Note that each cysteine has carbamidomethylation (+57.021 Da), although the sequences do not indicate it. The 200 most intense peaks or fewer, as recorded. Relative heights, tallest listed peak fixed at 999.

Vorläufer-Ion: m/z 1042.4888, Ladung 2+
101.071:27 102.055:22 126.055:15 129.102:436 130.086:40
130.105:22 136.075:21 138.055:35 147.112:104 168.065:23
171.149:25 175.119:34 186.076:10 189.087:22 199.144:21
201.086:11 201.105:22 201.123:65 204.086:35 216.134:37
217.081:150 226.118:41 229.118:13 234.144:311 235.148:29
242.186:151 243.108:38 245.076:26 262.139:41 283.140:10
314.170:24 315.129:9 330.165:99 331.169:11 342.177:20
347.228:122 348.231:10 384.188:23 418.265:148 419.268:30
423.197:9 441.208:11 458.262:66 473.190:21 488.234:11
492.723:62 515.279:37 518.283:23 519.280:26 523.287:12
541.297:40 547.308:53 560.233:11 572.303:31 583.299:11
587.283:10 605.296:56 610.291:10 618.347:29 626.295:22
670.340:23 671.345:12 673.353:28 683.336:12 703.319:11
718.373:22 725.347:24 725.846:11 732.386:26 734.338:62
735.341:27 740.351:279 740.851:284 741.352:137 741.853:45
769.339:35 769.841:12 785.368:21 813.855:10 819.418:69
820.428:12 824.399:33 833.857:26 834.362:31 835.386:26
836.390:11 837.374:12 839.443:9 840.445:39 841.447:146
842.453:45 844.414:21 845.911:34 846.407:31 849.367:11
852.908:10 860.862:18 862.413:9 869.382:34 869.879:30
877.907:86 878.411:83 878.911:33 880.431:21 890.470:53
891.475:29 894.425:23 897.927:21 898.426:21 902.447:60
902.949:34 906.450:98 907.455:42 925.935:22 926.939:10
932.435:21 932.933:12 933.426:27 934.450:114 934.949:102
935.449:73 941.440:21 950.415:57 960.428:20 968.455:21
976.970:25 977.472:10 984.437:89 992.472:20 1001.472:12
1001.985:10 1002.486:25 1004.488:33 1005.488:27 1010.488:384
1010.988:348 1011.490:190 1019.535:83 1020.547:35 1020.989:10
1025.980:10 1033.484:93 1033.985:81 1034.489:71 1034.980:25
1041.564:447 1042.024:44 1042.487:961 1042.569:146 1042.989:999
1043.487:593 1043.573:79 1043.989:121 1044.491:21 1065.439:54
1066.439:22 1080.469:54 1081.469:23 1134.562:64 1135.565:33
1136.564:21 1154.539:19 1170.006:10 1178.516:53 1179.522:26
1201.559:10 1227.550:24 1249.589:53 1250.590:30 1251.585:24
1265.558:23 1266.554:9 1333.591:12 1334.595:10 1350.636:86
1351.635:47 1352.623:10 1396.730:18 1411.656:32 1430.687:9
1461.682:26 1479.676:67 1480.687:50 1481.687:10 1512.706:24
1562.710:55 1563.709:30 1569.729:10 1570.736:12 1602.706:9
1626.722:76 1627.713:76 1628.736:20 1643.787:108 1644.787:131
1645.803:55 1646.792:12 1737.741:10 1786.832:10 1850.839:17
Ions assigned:
- 147.112: y1 +K
- 234.144: y2 +S
- 347.228: y3 +I
- 418.265: y4 +A
- 547.308: y5 +E
- 618.347: y6 +A
- 732.386: y7 +N
- 819.418: y8 +S
- 906.450: y9 +S
- 1019.535: y10 +L
- 1134.562: y11 +D
- 1249.589: y12 +D
- 1350.636: y13 +T
- 1479.676: y14 +E
- 1626.722: y15 +M[Oxidation]
- 813.855: y15++
- 877.907: y16++ +K
- 934.450: y17++ +L
- 217.081: b2 +SE
- 330.165: b3 +L
- 458.262: b4 +K
- 605.296: b5 +M[Oxidation]
- 734.338: b6 +E
- 835.386: b7 +T
- 950.415: b8 +D
- 1065.439: b9 +D
- 1178.516: b10 +L
- 1265.558: b11 +S
- 769.339: b14++ +SNA
- 833.857: b15++ +E
- 1737.741: b16 +A
- 869.382: b16++
- 1850.839: b17 +I
- 129.102: y1-H2O
- 130.086: y1-NH3
- 216.134: y2-H2O
- 1562.710: y15-CH4SO
- 845.911: y16-CH4SO++
- 902.447: y17-CH4SO++
- 541.297: b5-CH4SO
- 587.283: b5-H2O
- 670.340: b6-CH4SO
- 1201.559: b11-CH4SO
- 1602.706: b15-CH4SO
- 860.862: b16-NH3++
- 1786.832: b17-CH4SO
- 960.428: b18-H2O++
- 189.087: a2
- 1010.488: precursor-CH4SO++
- 1033.484: precursor-H2O++
- 1042.487: precursor++
- 201.086: AE internal
- 201.123: LS internal
- 229.118: DL internal
- 242.186: LK internal
- 314.170: EAI internal
- 315.129: NAE internal
- 102.055: E immonium
- 130.105: y1-H2O 13C
- 235.148: y2 13C
- 331.169: b3 13C
- 348.231: y3 13C
- 419.268: y4 13C
- 671.345: b6-CH4SO 13C
- 735.341: b6 13C
- 769.841: b14++ 13C
- 820.428: y8 13C
- 834.362: b15++ 13C
- 836.390: b7 13C
- 846.407: y16-CH4SO++ 13C
- 869.879: b16++ 13C
- 878.411: y16++ 13C
- 878.911: y16++ 13C2
- 902.949: y17-CH4SO++ 13C
- 907.455: y9 13C
- 934.949: y17++ 13C
- 935.449: y17++ 13C2
- 1010.988: precursor-CH4SO++ 13C
- 1011.490: precursor-CH4SO++ 13C2
- 1020.547: y10 13C
- 1033.985: precursor-H2O++ 13C
- 1034.489: precursor-H2O++ 13C2
- 1042.989: precursor++ 13C
- 1043.487: precursor++ 13C2
- 1043.989: precursor++ 13C3
- 1066.439: b9 13C
- 1135.565: y11 13C
- 1136.564: y11 13C2
- 1179.522: b10 13C
- 1250.590: y12 13C
- 1251.585: y12 13C2
- 1266.554: b11 13C
- 1351.635: y13 13C
- 1480.687: y14 13C
- 1481.687: y14 13C2
- 1563.709: y15-CH4SO 13C
- 1627.713: y15 13C
Candidate: SELKM[Oxidation]ETDDLSSNAEAISK (prob. 0.99)
Modifications: oxidation on M5
Share of listed intensity explained: 68%
Cleavages seen: 17 of 18

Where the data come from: Sample: Homo sapiens. Recorded for this sample: method: strong cation exchange fractionation; extract: strong cation exchange peptide fraction; fraction: SCX fraction 3. Proteins were digested with trypsin. Fragmentation technique: HCD.